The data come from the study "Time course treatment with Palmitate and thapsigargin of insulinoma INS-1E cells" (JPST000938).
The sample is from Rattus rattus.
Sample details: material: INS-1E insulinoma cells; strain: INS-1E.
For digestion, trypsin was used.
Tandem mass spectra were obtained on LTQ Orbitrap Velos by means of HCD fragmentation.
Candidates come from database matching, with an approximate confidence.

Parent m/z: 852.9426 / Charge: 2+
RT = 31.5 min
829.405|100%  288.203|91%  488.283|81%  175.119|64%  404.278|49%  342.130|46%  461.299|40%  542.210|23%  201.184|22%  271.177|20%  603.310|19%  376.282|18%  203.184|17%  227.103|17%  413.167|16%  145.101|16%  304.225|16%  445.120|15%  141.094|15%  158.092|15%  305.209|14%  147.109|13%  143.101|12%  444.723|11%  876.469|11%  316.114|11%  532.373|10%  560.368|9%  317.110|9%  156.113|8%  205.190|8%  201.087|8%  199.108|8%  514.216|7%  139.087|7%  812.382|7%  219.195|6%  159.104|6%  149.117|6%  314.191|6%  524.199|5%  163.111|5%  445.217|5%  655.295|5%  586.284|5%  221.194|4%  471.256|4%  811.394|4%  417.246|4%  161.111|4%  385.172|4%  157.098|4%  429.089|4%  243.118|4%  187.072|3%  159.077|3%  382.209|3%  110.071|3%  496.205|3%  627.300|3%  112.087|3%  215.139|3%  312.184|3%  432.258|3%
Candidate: (+304.21)-VGVSGGDPEDAEIR (near certain, 99%)
Mods: an iTRAQ 8-plex tag on the N-terminus | Elemental formula: C64[13C]7H117N20[15N]O27 | Calculated monoisotopic mass: 1703.8633 Da | Share of listed intensity explained: 74% | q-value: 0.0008 | Source protein: alpha-1,2-Mannosidase (Man1a2, D3ZR49) | Location: 165-178 | Neutral mass: 1703.871 Da
Explained peaks: 175.119: y1+, 288.203: y2+, 417.246: y3+, 488.283: y4+, 603.310: y5+, 829.405: y7+, 404.278: b1+, 461.299: b2+, 560.368: b3+, 876.469: b7+, 158.092: y1-NH3+, 271.177: y2-NH3+, 471.256: y4-NH3+, 586.284: y5-NH3+, 811.394: y7-H2O+, 812.382: y7-NH3+, 376.282: a1+, 532.373: a3+, 157.098: int. GV, 159.077: int. DA-CO, 187.072: int. DA, 199.108: int. PE-CO, 201.087: int. AE, 227.103: int. PE, 316.114: int. EDA, 317.110: int. SGGD, 342.130: int. DPE, 413.167: int. PEDA, 542.210: int. PEDAE, 655.295: int. PEDAEI, 112.087: imm(R-NH3), 305.209: tag ion